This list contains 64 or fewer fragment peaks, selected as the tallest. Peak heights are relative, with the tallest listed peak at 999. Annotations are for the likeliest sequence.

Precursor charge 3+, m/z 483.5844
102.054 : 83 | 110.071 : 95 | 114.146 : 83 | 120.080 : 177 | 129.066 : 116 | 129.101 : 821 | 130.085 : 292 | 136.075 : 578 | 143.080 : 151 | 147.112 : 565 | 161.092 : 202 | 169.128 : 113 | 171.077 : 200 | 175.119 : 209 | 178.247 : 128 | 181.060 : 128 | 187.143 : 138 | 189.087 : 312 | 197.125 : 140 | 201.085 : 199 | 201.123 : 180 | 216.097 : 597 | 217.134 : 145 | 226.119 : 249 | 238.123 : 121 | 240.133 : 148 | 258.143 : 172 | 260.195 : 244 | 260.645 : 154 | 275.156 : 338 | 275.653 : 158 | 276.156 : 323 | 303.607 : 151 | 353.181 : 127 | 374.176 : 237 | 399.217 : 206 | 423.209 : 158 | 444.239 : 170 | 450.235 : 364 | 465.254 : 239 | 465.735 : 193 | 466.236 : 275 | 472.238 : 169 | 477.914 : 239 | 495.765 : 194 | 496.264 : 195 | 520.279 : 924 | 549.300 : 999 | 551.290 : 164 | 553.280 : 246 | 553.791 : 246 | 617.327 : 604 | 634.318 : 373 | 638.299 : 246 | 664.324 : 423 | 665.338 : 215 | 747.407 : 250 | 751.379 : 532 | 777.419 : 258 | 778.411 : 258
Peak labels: 147.112 [y1] | 276.156 [y2] | 520.279 [y4] | 260.645 [y4 2+] | 634.318 [y5] | 747.407 [y6] | 495.765 [y8 2+] | 553.280 [y9 2+] | 617.327 [y10 2+] | 216.097 [b2] | 129.101 [y1-H2O] | 130.085 [y1-NH3] | 258.143 [y2-H2O] | 665.338 [y11-H2O 2+] | 399.217 [b7-H2O 2+] | 477.914 [p-NH3 3+] | 472.238 [internal DDKL] | 102.054 [E immonium] | 120.080 [F immonium] | 496.264 [y8 2+ M+1]
Suggested sequence: TNKDDKLNPFEK
Chance of being right: 0.99
Formula: C63H101N17O22; Precursor error: +0.5 ppm; Matched intensity: 42%; Order not shown by the fragments: T1-N2, D5-K6, P9-F10

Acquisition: The sample: organism: Saccharomyces cerevisiae. Peptides were produced with trypsin as the protease. Peptide fragmentation: HCD.